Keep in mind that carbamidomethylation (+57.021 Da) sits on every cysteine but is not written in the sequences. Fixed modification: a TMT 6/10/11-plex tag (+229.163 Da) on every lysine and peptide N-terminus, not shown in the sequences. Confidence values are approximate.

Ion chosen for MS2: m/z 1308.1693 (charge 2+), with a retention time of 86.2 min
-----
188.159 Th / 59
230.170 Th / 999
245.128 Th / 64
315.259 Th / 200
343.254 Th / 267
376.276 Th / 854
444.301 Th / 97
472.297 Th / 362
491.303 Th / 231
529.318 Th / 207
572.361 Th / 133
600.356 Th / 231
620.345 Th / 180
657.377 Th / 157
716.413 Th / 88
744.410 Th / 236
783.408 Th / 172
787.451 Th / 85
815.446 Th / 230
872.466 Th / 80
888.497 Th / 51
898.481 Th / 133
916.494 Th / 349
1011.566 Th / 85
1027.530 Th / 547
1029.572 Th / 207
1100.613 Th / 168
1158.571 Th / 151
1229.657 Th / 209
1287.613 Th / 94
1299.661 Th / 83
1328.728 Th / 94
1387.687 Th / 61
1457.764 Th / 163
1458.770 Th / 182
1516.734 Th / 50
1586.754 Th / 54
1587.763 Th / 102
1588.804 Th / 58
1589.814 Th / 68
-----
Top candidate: LEGAGSATIAEVEMPFYEDK - confident, 99%
Modified residues: only the fixed ones | Molecular formula: C111[13C]8H185N23[15N]2O38S | Protein's organism: Mus musculus | Order not shown by the fragments: P15-F16
Interpreted peaks: intact tag (230.17), y1 (376.28), y6 (1027.53), b2 (472.30), b8 (916.49), b1 (343.25), b6 (744.41), b4 (600.36), y2 (491.30), b7 (815.45), b11 (1229.66), b9 (1029.57), b3 (529.32), a1 (315.26), b13 isotope (1458.77), y3 (620.35), y4 (783.41), b10 (1100.61), b13 (1457.76), b5 (657.38), y7 (1158.57), b8-H2O (898.48), a4 (572.36), y11 isotope (1587.76), a2 (444.30), b12 (1328.73), y8 (1287.61), a6 (716.41), a7 (787.45), b9-H2O (1011.57), precursor-NH3++ (1299.66), b14 isotope (1589.81), int(PF) (245.13), b14 (1588.80), y11 (1586.75), a8 (888.50)

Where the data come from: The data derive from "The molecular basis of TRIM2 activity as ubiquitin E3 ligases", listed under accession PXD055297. Species listed for the study: Homo sapiens and Mus musculus. Sample details: method: TMT isobaric labelling, high pH reversed-phase fractionation, nanoLC-MS/MS DDA; fraction: fraction 10. Protease used: trypsin. Precursor fragmentation: HCD.